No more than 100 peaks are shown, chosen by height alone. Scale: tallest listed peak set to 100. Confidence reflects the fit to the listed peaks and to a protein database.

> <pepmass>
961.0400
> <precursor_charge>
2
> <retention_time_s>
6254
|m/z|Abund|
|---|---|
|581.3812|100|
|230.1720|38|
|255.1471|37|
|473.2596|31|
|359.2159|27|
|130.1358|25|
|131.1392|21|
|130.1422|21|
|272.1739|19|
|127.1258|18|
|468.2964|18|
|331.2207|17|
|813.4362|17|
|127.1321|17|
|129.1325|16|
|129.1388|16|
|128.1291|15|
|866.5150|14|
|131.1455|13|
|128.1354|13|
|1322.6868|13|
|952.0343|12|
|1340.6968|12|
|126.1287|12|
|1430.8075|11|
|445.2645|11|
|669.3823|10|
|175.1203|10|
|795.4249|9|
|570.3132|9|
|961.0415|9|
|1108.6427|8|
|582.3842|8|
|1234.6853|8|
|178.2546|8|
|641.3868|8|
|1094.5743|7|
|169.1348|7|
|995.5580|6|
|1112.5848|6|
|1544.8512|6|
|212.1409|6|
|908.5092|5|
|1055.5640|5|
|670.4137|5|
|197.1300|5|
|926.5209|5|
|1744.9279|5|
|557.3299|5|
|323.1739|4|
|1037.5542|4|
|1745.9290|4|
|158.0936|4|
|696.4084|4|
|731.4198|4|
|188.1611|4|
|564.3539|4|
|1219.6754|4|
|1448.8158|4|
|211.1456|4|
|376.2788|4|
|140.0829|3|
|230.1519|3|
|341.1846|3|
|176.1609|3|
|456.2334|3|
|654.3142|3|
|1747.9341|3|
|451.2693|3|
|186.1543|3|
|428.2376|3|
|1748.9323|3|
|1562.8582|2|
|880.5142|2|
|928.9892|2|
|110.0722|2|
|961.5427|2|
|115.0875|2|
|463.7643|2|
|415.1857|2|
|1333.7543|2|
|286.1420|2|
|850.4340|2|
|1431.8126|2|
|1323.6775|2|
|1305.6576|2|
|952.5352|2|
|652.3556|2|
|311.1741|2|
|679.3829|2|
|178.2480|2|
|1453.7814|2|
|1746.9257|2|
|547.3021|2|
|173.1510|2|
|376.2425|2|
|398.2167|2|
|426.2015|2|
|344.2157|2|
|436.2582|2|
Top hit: none found
Precursor neutral mass: 1920.065 Da

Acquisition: Sampled organism(s): Desulfitobacterium hafniense DCB-2. Cell pellets sonicated, SDS-solubilised, FASP digestion with Lys-C/trypsin, TMT10plex labelling, pooled, OFF-Gel fractionation into 12 fractions; nano RP C18 LC on Orbitrap Fusion Lumos, top-speed DDA with HCD. The sample: strain: DCB-2; material: cells; extract: OFF-Gel peptide fraction; fraction: 01. The digest was prepared with trypsin. Instrument and fragmentation method: Orbitrap Fusion Lumos, HCD.